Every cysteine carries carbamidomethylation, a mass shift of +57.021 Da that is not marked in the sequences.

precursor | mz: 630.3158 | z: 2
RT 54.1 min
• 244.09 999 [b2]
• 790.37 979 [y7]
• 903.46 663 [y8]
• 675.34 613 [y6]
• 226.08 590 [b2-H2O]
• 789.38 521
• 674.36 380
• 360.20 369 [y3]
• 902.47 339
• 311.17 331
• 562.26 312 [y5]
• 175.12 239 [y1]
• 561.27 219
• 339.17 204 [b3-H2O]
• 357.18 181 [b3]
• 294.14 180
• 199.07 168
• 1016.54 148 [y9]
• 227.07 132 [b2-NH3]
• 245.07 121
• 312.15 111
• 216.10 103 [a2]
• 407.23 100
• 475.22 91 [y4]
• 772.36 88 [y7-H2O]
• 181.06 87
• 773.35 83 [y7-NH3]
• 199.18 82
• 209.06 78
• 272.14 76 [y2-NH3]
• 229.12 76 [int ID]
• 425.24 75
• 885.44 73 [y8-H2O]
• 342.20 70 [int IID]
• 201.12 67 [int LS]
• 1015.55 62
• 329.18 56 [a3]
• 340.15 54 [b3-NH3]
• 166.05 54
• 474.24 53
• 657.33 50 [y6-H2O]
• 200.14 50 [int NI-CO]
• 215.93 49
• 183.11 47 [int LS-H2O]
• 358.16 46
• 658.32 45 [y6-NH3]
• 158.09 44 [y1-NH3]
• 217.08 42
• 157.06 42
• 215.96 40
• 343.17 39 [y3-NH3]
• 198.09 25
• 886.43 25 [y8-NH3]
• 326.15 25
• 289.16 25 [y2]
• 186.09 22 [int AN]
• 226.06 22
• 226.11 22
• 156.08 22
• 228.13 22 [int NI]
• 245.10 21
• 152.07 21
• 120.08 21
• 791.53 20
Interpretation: ENIIDLSN(+0.98)ANR (confidence 98%)
Mods: deamidation on N8
Monoisotopic mass: 1258.6153 Da
Error: +1.4 ppm
Explained intensity: 66%
Bond coverage: 9 of 10
Neutral mass: 1258.617 Da

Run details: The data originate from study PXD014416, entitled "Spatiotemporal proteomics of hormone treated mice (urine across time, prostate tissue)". The biological source of the sample is Mus musculus. Conditions of this sample: material: urine; treatment: untreated (before hormone pellet); time: 0 weeks. Digestion: trypsin. These are HCD spectra acquired on Q Exactive.